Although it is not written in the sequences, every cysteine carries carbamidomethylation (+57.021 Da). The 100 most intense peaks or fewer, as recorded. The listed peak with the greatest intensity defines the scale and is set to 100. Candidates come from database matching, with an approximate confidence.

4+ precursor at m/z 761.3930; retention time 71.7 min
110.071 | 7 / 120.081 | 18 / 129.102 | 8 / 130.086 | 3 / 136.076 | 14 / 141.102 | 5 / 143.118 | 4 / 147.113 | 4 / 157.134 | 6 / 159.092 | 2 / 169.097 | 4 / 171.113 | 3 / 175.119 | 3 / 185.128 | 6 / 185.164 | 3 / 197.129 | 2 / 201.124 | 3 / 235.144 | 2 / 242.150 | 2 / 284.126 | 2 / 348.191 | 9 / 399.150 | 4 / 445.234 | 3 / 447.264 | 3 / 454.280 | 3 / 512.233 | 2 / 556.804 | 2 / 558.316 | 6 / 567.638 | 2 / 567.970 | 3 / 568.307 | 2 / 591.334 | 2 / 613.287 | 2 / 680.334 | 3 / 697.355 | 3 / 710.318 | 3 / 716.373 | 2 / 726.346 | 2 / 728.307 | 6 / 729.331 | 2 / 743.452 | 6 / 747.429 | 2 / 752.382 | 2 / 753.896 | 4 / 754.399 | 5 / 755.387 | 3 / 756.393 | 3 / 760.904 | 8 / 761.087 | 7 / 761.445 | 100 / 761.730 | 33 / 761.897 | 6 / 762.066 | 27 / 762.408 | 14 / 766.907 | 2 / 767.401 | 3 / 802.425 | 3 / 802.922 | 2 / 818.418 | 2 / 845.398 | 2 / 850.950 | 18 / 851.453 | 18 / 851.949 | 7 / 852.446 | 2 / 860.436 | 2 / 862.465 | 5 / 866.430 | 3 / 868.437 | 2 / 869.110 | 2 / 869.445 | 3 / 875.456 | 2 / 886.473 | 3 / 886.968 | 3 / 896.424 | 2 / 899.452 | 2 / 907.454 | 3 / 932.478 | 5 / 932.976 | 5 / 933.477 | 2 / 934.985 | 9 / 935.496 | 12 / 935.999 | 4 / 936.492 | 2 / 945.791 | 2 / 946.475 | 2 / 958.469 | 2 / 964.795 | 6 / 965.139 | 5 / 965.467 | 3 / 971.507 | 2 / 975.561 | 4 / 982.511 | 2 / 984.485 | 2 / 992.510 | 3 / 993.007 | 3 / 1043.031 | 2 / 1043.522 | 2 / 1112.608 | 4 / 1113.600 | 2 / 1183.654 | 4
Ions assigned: 120.081 F immonium; 850.950 y16^2; 851.453 y16^2 M+1; 136.076 Y immonium; 934.985 y18^2; 348.191 b3; 851.949 y16^2 M+2; 110.071 H immonium; 157.134 a2; 185.128 b2; 558.316 y5-NH3; 862.465 y8; 141.102 internal-PA-CO; 169.097 internal-PA; 399.150 internal-PADD; 1183.654 y11; 975.561 y9; 1112.608 y10; 567.970 y16^3 M+1; 992.510 y19^2; 886.473 y17^2; 447.264 b4; 886.968 y17^2 M+1; 201.124 internal-TV; 175.119 y1; 802.425 y15^2; 993.007 y19^2 M+1; 958.469 b9; 567.638 y16^3; 766.907 y14^2; 716.373 y13^2; 284.126 internal-PAD; 1043.031 y20^2; 802.922 y15^2 M+1; 747.429 y7; 852.446 y16^2 M+3; 845.398 b8; 568.307 y16^3 M+2; 613.287 internal-PADDLT; 512.233 internal-PADDL; 556.804 y10^2; 197.129 internal-VP
Hits:
1. AIYVPADDLTDPAPATTFAHLDATTVLSR: 99%
PTMs: none
Matched intensity: 37%
Bonds covered: 18 of 28
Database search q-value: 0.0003
Observed mass: 3041.543 Da
Cleavage: one end was not made by the enzyme

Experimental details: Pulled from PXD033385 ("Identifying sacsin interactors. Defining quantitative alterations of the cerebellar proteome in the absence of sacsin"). Species listed for the study: Homo sapiens and Mus musculus. Experimental condition: strain: C57BL/6; material: cerebellum; genotype: Sacs knockout; extract: whole tissue lysate (8 M urea); method: Orbitrap Exploris 480. The digesting enzyme was trypsin. Fragmentation used: HCD.